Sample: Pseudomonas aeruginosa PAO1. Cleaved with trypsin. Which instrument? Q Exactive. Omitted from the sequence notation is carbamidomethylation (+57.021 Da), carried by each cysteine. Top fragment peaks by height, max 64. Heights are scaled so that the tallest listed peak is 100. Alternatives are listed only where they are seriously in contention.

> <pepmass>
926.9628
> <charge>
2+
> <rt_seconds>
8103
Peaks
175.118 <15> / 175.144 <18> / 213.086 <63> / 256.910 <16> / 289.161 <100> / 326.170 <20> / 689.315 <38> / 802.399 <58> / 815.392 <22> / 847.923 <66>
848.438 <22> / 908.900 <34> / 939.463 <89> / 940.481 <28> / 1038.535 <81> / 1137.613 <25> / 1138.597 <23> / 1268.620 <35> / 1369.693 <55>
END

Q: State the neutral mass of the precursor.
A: Computed: 1851.911 Da. Method: (m/z − 1.00728) × 2.

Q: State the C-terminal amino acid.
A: Arginine, written R.

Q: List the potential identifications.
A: ASPDLTMVVHLTSPDNR (almost certain)

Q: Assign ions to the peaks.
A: 175.118: y1 +R; 289.161: y2 +N; 689.315: y6; 802.399: y7 +L; 939.463: y8 +H; 1038.535: y9 +V; 1137.613: y10 +V; 1268.620: y11 +M; 1369.693: y12 +T; 847.923: y15(2+) +PDL; 815.392: b8; 213.086: internal PD; 326.170: internal PDL

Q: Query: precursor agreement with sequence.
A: The calculated m/z comes out at 926.9647, for an error of -2.1 ppm.

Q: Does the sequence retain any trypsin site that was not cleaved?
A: No site was missed.

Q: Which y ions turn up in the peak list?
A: y1, y2, y6, y7, y8, y9, y10, y11, y12 and y15.

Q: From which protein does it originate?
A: Efflux pump membrane transporter (mexF, Q9I0Y8), residues 134 to 150.